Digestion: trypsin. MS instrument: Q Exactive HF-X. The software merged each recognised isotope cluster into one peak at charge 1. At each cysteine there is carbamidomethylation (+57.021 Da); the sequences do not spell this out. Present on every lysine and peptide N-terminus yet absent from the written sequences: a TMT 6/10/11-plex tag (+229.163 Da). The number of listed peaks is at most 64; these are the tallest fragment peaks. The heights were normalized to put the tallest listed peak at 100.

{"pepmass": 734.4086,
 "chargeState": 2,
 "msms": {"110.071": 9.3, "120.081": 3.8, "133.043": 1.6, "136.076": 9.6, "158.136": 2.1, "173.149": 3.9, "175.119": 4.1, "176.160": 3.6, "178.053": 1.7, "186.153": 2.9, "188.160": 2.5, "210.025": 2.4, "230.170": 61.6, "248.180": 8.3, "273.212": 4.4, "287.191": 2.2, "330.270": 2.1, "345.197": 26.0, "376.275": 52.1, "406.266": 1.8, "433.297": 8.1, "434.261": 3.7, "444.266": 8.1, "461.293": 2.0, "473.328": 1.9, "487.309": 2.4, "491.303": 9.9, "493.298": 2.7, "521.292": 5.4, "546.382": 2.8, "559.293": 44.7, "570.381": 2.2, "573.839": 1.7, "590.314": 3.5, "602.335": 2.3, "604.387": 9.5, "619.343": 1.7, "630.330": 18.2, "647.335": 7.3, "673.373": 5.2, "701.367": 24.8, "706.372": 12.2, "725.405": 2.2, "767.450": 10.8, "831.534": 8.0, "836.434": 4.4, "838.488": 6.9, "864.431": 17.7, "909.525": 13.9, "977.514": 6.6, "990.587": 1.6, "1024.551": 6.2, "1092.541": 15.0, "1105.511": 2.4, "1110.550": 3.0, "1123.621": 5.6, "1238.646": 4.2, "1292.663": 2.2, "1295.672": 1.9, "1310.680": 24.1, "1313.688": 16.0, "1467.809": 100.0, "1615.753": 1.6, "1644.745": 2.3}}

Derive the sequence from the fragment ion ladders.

The neutral mass is 1466.803 Da for the 2+ precursor at m/z 734.4086.

Series: y; read from: C-terminus; start: water plus a proton (19.018):
y1 376.275: +357.257 = K(+229.16)
y2 491.303: +115.028 = a gap consistent with D
y3 604.387: +113.084 = L/I
y4 767.450: +163.063 = Y
y5 838.488: +71.038 = A
y6 909.525: +71.037 = A
y7 1024.551: +115.026 = D
y8 1123.621: +99.070 = V
From the end of the y ladder to the whole peptide (MH+): 344.19 = D with the terminal +229.16

b series, read from the N-terminus, starting from a proton (1.007):
b1 345.197: +344.190 = D with the terminal +229.16
b2 444.266: +99.069 = V
b3 559.293: +115.027 = D
b4 630.330: +71.037 = A
b5 701.367: +71.037 = A
b6 864.431: +163.064 = Y
b7 977.514: +113.083 = L/I
b8 1092.541: +115.027 = a gap consistent with D
Difference between MH+ less water and the last b ion: 357.26 = K(+229.16)

That gives DVDAAYL{115.027}K; these steps do not settle the rest. Each L may be isoleucine.

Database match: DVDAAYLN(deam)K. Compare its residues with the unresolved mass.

Gap 115.027 -> N(deam) (115.027)
Whole peptide: calculated 1466.802 Da, measured 1466.803.

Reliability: confident, 99%
Fragment ions: 136.076 Y immonium; 230.170 cleaved tag; 345.197 b(1); 376.275 y(1); 444.266 b(2); 491.303 y(2); 559.293 b(3); 602.335 a(4); 604.387 y(3); 630.330 b(4); 673.373 a(5); 701.367 b(5); 725.405 parent-H2O++; 767.450 y(4); 836.434 a(6); 838.488 y(5); 864.431 b(6); 909.525 y(6); 977.514 b(7); 1024.551 y(7); 1092.541 b(8); 1123.621 y(8); 1467.809 parent